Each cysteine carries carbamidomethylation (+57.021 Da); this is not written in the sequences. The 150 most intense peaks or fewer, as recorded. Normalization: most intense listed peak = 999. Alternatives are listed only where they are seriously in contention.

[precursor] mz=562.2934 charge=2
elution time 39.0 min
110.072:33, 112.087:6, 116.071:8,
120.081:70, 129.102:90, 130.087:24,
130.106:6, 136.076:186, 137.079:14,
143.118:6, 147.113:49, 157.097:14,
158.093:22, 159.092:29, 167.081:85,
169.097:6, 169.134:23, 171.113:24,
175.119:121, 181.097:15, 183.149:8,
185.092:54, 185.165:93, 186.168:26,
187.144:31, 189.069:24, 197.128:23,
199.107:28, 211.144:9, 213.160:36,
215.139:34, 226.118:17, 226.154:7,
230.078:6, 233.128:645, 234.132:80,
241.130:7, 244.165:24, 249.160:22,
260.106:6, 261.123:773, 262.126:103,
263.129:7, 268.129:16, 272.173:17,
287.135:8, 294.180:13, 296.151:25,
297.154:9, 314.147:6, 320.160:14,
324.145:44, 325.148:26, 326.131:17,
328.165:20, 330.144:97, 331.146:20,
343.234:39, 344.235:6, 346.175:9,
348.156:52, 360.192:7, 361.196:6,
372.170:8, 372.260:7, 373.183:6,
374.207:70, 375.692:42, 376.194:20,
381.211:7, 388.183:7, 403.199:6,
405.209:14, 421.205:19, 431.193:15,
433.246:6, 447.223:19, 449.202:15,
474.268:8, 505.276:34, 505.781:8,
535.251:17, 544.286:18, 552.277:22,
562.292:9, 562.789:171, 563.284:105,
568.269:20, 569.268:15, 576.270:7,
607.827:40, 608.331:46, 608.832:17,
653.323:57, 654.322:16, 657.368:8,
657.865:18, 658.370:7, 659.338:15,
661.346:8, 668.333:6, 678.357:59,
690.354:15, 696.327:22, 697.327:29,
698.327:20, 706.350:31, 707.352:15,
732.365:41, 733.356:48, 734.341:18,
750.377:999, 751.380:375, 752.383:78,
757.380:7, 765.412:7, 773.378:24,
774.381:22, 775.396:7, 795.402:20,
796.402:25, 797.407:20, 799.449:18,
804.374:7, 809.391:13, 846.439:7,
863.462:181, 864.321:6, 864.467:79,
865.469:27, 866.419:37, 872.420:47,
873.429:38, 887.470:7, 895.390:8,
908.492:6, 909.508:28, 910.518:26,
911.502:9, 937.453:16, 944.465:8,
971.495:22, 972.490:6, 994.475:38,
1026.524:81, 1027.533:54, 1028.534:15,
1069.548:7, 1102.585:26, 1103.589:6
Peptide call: PYIPTFTER
Certainty: 0.99
Other contenders: none found
Mods: none
Chemical formula: C53H78N12O15
Monoisotopic mass: 1122.5710 Da
Explained intensity: 64%
Bonds covered: 7 of 8
Source protein: Protein ATP1B4 (ATP1B4, Q9UN42)
Organism: Homo sapiens
Residues whose order the peaks leave open: T7-E8
Identified fragments: 112.087 is Imm-R-NH3 | 120.081 is Imm-F | 136.076 is Imm-Y | 137.079 is Imm-Y isotope | 158.093 is y1-NH3 | 171.113 is PT-CO internal | 175.119 is y1 | 181.097 is PT-H2O internal | 183.149 is IP-CO internal | 199.107 is PT internal | 211.144 is IP internal | 233.128 is a2 | 234.132 is a2 isotope | 261.123 is b2 | 262.126 is b2 isotope | 263.129 is b2 2nd isotope | 268.129 is y4-NH3²⁺ | 287.135 is y2-NH3 | 328.165 is PTF-H2O internal | 346.175 is PTF internal | 374.207 is b3 | 375.692 is y6²⁺ | 376.194 is y6²⁺ isotope | 388.183 is y3-NH3 | 405.209 is y3 | 447.223 is PTFT internal | 535.251 is y4-NH3 | 552.277 is y4 | 562.292 is precursor²⁺ | 576.270 is PTFTE internal | 653.323 is y5 | 654.322 is y5 isotope | 732.365 is y6-H2O | 733.356 is y6-NH3 | 750.377 is y6 | 751.380 is y6 isotope | 752.383 is y6 2nd isotope | 846.439 is y7-NH3 | 863.462 is y7 | 864.467 is y7 isotope | 865.469 is y7 2nd isotope | 1026.524 is y8 | 1027.533 is y8 isotope | 1028.534 is y8 2nd isotope

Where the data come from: Sample origin: Homo sapiens. Fragmentation type: HCD.